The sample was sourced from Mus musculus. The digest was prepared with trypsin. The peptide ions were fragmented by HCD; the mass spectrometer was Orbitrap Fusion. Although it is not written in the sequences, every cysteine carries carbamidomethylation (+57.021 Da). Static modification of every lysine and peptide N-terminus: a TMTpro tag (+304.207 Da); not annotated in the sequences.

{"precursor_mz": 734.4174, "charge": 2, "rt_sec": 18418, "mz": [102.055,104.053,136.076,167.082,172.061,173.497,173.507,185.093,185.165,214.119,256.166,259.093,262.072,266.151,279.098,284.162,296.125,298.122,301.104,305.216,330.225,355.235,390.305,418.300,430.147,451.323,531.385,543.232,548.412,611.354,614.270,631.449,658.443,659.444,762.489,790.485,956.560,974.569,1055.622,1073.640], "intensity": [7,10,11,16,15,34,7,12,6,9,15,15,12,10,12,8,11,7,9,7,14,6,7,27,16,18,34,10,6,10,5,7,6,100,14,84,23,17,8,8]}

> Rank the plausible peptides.
LLQMPSVVNY (0.99)

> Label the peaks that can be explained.
104.05	imm M
136.08	imm Y
167.08	internal PS-18
185.09	internal PS
214.12	internal VN
266.15	internal PSV-18
279.10	y2-17
284.16	internal PSV
296.13	y2
305.22	intact tag
390.31	a1
418.30	b1
531.39	b2
631.45	a3
659.44	b3
762.49	a4
790.49	b4
956.56	b6-18
974.57	b6
1055.62	b7-18
1073.64	b7

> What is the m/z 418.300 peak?
m/z 418.300 represents b1, namely the first residue (L), charge 1+.

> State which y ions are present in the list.
y2.